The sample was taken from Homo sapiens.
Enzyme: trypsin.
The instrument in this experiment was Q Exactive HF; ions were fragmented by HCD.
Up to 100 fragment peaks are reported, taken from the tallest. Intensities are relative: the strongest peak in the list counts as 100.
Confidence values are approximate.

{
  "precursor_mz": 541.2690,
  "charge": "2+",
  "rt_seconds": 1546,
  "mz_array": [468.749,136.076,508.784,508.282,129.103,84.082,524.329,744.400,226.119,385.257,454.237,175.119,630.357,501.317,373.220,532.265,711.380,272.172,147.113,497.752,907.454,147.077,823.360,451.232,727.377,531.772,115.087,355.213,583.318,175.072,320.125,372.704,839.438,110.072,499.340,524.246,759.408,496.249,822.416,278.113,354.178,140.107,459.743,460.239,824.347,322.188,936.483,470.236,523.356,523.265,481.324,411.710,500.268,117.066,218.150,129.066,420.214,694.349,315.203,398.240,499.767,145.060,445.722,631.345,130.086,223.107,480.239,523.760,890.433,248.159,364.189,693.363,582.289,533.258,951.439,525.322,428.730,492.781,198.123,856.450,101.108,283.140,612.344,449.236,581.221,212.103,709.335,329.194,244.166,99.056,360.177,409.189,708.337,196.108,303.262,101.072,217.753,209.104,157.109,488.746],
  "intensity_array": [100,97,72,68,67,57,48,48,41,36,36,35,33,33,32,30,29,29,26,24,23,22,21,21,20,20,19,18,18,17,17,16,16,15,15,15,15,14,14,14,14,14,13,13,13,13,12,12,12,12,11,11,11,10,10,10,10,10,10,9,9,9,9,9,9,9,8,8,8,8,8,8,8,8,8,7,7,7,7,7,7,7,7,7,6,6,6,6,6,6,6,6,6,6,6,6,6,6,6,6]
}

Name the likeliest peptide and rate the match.
SSYNEKTPR
Reliability: 0.99

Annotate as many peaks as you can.
84.082 (immonium K-NH3) | 101.108 (immonium K) | 136.076 (immonium Y) | 147.077 (a(2)) | 157.109 (y(1)-H2O) | 175.072 (b(2)) | 175.119 (y(1)) | 272.172 (y(2)) | 320.125 (b(3)-H2O) | 355.213 (y(3)-H2O) | 364.189 (y(6)-NH3(2+)) | 372.704 (y(6)(2+)) | 373.220 (y(3)) | 445.722 (y(7)-NH3(2+)) | 454.237 (y(7)(2+)) | 488.746 (y(8)-H2O(2+)) | 497.752 (y(8)(2+)) | 501.317 (y(4)) | 532.265 (parent-H2O(2+)) | 581.221 (b(5)) | 612.344 (y(5)-H2O) | 630.357 (y(5)) | 727.377 (y(6)-NH3) | 744.400 (y(6)) | 890.433 (y(7)-NH3)